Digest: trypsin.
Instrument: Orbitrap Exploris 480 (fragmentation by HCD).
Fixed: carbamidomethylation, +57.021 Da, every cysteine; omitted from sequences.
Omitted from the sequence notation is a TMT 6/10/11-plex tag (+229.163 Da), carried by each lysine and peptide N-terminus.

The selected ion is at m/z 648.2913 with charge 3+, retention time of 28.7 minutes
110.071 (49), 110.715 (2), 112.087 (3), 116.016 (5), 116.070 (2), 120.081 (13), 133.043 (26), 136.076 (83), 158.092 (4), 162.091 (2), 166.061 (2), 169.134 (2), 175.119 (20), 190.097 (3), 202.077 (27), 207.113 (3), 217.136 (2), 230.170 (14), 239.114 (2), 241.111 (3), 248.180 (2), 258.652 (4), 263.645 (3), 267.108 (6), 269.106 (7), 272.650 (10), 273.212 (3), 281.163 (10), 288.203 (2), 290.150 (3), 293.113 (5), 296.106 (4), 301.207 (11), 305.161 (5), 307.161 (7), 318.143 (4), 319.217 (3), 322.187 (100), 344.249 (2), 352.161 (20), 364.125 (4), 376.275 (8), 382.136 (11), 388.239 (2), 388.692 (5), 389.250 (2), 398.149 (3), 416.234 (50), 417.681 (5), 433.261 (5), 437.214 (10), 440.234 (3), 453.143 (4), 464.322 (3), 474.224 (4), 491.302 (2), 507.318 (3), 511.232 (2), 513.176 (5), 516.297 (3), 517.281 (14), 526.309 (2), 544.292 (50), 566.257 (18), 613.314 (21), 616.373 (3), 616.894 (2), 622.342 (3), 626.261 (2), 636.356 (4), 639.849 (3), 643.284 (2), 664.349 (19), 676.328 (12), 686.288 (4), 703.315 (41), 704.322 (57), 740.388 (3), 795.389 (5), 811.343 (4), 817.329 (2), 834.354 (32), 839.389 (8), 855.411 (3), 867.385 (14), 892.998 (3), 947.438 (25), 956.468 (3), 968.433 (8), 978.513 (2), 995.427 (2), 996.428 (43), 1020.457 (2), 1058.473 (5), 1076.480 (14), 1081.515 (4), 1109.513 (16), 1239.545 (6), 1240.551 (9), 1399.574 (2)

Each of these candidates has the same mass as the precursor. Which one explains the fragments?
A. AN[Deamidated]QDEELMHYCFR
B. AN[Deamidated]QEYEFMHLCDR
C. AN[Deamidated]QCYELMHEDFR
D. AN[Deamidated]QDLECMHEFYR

Choice C (AN[Deamidated]QCYELMHEDFR). Per candidate, the matched b and y ions number 7 for A, 6 for B, 22 for C and 5 for D.

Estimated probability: 99%
Ions assigned:
175.119,y1
322.187,y2
437.214,y3
566.257,y4
703.315,y5
352.161,y5 2+
834.354,y6
417.681,y6 2+
947.438,y7
474.224,y7 2+
1076.480,y8
1239.545,y9
1399.574,y10
301.207,b1
416.234,b2
544.292,b3
704.322,b4
867.385,b5
996.428,b6
1109.513,b7
1240.551,b8
811.343,b11 2+
158.092,y1-NH3
305.161,y2-NH3
686.288,y5-NH3
817.329,y6-NH3
1058.473,y8-H2O
273.212,a1
388.239,a2
516.297,a3
676.328,a4
839.389,a5
968.433,a6
1081.515,a7
239.114,internal HE-CO
241.111,internal MH-CO
267.108,internal HE
269.106,internal MH
293.113,internal YE
364.125,internal HED-H2O
382.136,internal HED
398.149,internal MHE
453.143,internal CYE
511.232,internal ELMH
513.176,internal MHED
110.071,H immonium
112.087,R-NH3 immonium
120.081,F immonium
133.043,C(cam) immonium
136.076,Y immonium
230.170,whole tag